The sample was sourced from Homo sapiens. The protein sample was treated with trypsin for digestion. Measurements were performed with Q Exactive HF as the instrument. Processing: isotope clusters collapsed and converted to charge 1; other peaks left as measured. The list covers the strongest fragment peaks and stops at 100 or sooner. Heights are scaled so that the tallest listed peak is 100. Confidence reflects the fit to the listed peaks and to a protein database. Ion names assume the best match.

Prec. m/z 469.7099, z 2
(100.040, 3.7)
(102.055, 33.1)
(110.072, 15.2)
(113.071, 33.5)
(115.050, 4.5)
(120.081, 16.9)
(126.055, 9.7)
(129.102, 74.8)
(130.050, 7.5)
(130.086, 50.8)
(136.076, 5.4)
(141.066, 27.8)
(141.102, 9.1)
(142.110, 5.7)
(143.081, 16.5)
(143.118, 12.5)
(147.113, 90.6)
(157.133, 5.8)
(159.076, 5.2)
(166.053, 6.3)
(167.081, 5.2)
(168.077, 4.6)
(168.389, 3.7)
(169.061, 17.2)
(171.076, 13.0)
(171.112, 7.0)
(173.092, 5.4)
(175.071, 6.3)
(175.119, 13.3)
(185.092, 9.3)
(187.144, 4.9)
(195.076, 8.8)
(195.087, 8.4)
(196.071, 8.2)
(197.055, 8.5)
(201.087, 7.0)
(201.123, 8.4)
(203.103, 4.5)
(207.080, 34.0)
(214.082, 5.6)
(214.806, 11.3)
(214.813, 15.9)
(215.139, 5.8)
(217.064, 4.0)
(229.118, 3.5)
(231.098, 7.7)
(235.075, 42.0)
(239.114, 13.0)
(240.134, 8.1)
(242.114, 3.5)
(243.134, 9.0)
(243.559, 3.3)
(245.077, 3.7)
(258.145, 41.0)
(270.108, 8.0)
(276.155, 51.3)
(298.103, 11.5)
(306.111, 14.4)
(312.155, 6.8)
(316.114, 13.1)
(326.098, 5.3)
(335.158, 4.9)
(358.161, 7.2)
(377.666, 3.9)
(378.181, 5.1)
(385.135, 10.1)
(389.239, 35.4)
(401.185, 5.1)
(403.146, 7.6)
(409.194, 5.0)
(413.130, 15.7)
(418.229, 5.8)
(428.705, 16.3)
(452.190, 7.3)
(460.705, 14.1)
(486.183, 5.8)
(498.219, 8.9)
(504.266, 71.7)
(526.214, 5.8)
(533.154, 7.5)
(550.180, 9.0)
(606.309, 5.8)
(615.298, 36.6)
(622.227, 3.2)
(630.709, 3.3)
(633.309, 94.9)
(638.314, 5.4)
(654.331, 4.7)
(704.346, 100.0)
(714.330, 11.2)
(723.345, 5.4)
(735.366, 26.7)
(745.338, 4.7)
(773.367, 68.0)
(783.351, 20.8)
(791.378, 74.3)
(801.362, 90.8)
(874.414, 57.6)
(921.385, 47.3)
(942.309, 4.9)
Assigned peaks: [(147.113, "y(1)"), (276.155, "y(2)"), (389.239, "y(3)"), (504.266, "y(4)"), (633.309, "y(5)"), (704.346, "y(6)"), (791.378, "y(7)"), (235.075, "b(2)"), (306.111, "b(3)"), (550.180, "b(5)"), (129.102, "y(1)-H2O"), (130.086, "y(1)-NH3"), (258.145, "y(2)-H2O"), (615.298, "y(5)-H2O"), (773.367, "y(7)-H2O"), (171.076, "b(2)-CH4SO"), (217.064, "b(2)-H2O"), (242.114, "b(3)-CH4SO"), (486.183, "b(5)-CH4SO"), (207.080, "a(2)"), (460.705, "prec-H2O(2+)"), (141.066, "internal-SA-H2O"), (159.076, "internal-SA"), (173.092, "internal-AE-CO"), (201.087, "internal-AE"), (201.123, "internal-DI-CO"), (215.139, "internal-IE-CO"), (229.118, "internal-DI"), (243.134, "internal-IE"), (245.077, "internal-ED"), (298.103, "internal-AED-H2O"), (316.114, "internal-AED"), (358.161, "internal-EDI"), (403.146, "internal-SAED"), (102.055, "immonium E")]
Sequence: M(+15.99)SAEDIEK
Match probability: 0.99
Other candidates: none
Explained intensity: 59% | Bonds covered: 7 of 7 | Precursor neutral mass: 937.405 Da